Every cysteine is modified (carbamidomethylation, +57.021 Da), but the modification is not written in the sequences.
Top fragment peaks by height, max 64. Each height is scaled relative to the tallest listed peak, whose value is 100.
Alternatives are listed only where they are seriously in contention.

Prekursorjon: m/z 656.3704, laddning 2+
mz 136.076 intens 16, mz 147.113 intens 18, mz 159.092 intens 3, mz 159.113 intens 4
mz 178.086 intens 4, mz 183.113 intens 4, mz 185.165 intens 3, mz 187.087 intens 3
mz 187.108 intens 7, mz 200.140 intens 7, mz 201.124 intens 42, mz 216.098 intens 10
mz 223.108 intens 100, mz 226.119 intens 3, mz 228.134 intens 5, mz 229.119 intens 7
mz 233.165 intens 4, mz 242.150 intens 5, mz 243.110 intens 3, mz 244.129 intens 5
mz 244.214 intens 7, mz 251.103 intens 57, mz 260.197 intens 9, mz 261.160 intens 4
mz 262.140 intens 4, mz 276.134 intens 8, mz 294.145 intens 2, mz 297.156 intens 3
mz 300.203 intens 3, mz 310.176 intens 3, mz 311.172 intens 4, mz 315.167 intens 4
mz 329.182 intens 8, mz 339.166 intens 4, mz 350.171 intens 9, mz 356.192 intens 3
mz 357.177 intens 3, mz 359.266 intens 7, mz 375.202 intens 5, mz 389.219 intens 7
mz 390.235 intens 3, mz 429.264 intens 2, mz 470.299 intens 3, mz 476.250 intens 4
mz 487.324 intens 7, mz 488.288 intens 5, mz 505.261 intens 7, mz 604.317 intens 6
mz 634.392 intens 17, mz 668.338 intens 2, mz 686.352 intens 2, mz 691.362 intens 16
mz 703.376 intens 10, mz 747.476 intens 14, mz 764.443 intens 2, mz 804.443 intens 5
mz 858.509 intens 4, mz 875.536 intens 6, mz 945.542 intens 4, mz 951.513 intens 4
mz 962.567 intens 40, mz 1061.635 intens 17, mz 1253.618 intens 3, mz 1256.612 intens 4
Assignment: SYVSQIFQVIK
Probability: 99%
Other contenders: n/a
Theoretical neutral mass: 1310.7234 Da
Explained intensity: 71%
Cleavages seen: 9 of 10
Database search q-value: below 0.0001
Protein's organism: Entamoeba histolytica
Measured neutral mass: 1310.726 Da
Assignments:
mz 136.076 intens 16 "immonium Y", mz 147.113 intens 18 "y1", mz 159.092 intens 3 "unknown", mz 159.113 intens 4 "internal-VS-CO"
mz 178.086 intens 4 "unknown", mz 183.113 intens 4 "unknown", mz 185.165 intens 3 "unknown", mz 187.087 intens 3 "unknown"
mz 187.108 intens 7 "internal-VS", mz 200.140 intens 7 "internal-QV-CO", mz 201.124 intens 42 "unknown", mz 216.098 intens 10 "internal-SQ"
mz 223.108 intens 100 "a2", mz 226.119 intens 3 "unknown", mz 228.134 intens 5 "internal-QV", mz 229.119 intens 7 "unknown"
mz 233.165 intens 4 "internal-IF-CO", mz 242.150 intens 5 "internal-QI", mz 243.110 intens 3 "unknown", mz 244.129 intens 5 "unknown"
mz 244.214 intens 7 "unknown", mz 251.103 intens 57 "b2", mz 260.197 intens 9 "y2", mz 261.160 intens 4 "internal-IF"
mz 262.140 intens 4 "unknown", mz 276.134 intens 8 "internal-FQ", mz 294.145 intens 2 "unknown", mz 297.156 intens 3 "internal-VSQ-H2O"
mz 300.203 intens 3 "unknown", mz 310.176 intens 3 "unknown", mz 311.172 intens 4 "internal-SQI-H2O", mz 315.167 intens 4 "internal-VSQ"
mz 329.182 intens 8 "internal-SQI", mz 339.166 intens 4 "unknown", mz 350.171 intens 9 "b3", mz 356.192 intens 3 "unknown"
mz 357.177 intens 3 "unknown", mz 359.266 intens 7 "y3", mz 375.202 intens 5 "internal-FQV", mz 389.219 intens 7 "internal-QIF"
mz 390.235 intens 3 "unknown", mz 429.264 intens 2 "unknown", mz 470.299 intens 3 "y4-NH3", mz 476.250 intens 4 "internal-SQIF"
mz 487.324 intens 7 "y4", mz 488.288 intens 5 "internal-IFQV", mz 505.261 intens 7 "unknown", mz 604.317 intens 6 "unknown"
mz 634.392 intens 17 "y5", mz 668.338 intens 2 "unknown", mz 686.352 intens 2 "unknown", mz 691.362 intens 16 "unknown"
mz 703.376 intens 10 "unknown", mz 747.476 intens 14 "y6", mz 764.443 intens 2 "unknown", mz 804.443 intens 5 "unknown"
mz 858.509 intens 4 "y7-NH3", mz 875.536 intens 6 "y7", mz 945.542 intens 4 "y8-NH3", mz 951.513 intens 4 "unknown"
mz 962.567 intens 40 "y8", mz 1061.635 intens 17 "y9", mz 1253.618 intens 3 "unknown", mz 1256.612 intens 4 "unknown"

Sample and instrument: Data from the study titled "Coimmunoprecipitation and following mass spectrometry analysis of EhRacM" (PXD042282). Source organism: Entamoeba histolytica HM-1:IMSS. Conditions of this sample: strain: HM-1:IMSS; material: trophozoites; genotype: HA-EhRacM overexpression; treatment: DSP crosslinking; medium: BIS medium; extract: anti-HA co-immunoprecipitation eluate. Protein cleavage by trypsin. Data acquired on Orbitrap Fusion Lumos.